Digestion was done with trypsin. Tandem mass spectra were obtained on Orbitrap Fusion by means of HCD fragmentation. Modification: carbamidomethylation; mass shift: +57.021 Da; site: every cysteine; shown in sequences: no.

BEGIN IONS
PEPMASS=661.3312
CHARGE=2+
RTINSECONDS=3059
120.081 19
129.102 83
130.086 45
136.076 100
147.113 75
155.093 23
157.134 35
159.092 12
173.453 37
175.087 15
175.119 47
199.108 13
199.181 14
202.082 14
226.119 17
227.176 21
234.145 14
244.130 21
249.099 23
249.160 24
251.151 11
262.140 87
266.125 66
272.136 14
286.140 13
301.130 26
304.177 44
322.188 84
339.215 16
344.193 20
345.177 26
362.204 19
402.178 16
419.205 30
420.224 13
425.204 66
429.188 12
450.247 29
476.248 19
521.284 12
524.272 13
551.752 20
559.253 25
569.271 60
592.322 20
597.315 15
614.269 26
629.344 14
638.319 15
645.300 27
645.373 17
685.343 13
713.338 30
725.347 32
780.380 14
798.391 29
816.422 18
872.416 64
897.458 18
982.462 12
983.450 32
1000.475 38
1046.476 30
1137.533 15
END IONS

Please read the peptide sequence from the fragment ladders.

The neutral mass is 1320.648 Da for the 2+ precursor at m/z 661.3312.

y series, read from the C-terminus, starting from water plus a proton (19.018):
y1 147.113: +128.095 = K
y2 262.140: +115.027 = D
y3 425.204: +163.064 = Y
y4 524.272: +99.068 = V
y5 638.319: +114.047 = N
y6 725.347: +87.028 = S
y7 872.416: +147.069 = F
y8 1000.475: +128.059 = Q
y9 1137.533: +137.058 = H
From: last y ion; to: whole peptide (MH+); difference: 184.12 = a gap that could be A + L/I

Beginning at a proton (1.007), read the b ions from the N-terminus:
b ion 322.188: +321.181 = a gap that this step does not resolve
b ion 450.247: +128.059 = Q
b ion 597.315: +147.068 = F
b ion 798.391: +201.076 = a gap that could be N + S
b ion 897.458: +99.067 = V
Mass difference, last b ion to MH+ minus H2O: 406.19 = a gap that this step does not resolve

Together the steps give [184.12 Da]HQFSNVYDK, with each open stretch written as its mass.

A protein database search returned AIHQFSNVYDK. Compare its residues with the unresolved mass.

Gap 184.12 -> AI (184.121)
The peptide's calculated mass is 1320.646 Da.

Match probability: 0.99
What each peak is:
120.08  immonium F
129.10  y1-H2O+
130.09  y1-NH3+
136.08  immonium Y
147.11  y1+
157.13  a2+
202.08  int SN
244.13  y2-H2O+
251.15  int IH
262.14  y2+
266.13  int HQ
304.18  b3-H2O+
322.19  b3+
425.20  y3+
450.25  b4+
524.27  y4+
569.27  y9++
597.32  b5+
638.32  y5+
725.35  y6+
780.38  b7-H2O+
798.39  b7+
872.42  y7+
897.46  b8+
982.46  y8-H2O+
983.45  y8-NH3+
1000.48  y8+
1137.53  y9+